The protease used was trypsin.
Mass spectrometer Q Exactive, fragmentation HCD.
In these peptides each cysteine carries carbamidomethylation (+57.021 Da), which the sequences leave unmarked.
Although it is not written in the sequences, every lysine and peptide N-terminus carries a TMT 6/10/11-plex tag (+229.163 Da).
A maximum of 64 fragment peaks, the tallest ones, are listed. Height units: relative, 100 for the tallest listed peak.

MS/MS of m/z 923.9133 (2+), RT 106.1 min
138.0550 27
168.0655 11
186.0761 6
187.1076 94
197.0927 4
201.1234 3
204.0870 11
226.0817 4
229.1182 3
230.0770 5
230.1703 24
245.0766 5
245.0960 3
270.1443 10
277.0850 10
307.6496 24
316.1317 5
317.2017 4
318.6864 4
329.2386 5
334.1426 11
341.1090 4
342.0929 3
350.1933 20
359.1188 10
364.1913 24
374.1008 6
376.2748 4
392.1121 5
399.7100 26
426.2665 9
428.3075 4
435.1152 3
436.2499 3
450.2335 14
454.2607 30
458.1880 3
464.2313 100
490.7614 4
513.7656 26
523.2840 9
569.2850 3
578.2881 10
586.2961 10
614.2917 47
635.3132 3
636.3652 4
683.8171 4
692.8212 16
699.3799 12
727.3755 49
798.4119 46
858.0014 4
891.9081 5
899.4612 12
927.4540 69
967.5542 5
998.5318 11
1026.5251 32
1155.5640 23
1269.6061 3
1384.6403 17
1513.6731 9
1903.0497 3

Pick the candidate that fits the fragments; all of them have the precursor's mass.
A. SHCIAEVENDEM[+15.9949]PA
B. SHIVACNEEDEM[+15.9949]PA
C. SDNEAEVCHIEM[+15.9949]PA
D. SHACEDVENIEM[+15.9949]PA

A, that is, SHCIAEVENDEM[+15.9949]PA. Matched b and y ions per candidate: 17 for A, 9 for B, 6 for C and 7 for D.

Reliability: high
Peak assignments: 187.1076 [y(2)] | 201.1234 [internal EV-CO] | 229.1182 [internal EV] | 230.0770 [internal ND] | 230.1703 [intact tag] | 245.0766 [internal DE] | 245.0960 [internal M[+15.9949]P] | 270.1443 [y(3)-CH4SO] | 277.0850 [internal EM[+15.9949]] | 316.1317 [y(3)-H2O] | 317.2017 [b(1)] | 334.1426 [y(3)] | 341.1090 [internal END-H2O] | 359.1188 [internal END] | 374.1008 [internal DEM[+15.9949]-H2O] | 392.1121 [internal DEM[+15.9949]] | 426.2665 [a(2)] | 436.2499 [b(2)-H2O] | 454.2607 [b(2)] | 458.1880 [internal VEND] | 513.7656 [b(7)²⁺] | 569.2850 [b(8)-H2O²⁺] | 578.2881 [b(8)²⁺] | 586.2961 [a(3)] | 614.2917 [b(3)] | 635.3132 [b(9)²⁺] | 683.8171 [b(10)-H2O²⁺] | 692.8212 [b(10)²⁺] | 699.3799 [a(4)] | 727.3755 [b(4)] | 798.4119 [b(5)] | 891.9081 [prec-CH4SO²⁺] | 899.4612 [a(6)] | 927.4540 [b(6)] | 998.5318 [a(7)] | 1026.5251 [b(7)] | 1155.5640 [b(8)] | 1269.6061 [b(9)] | 1384.6403 [b(10)] | 1513.6731 [b(11)]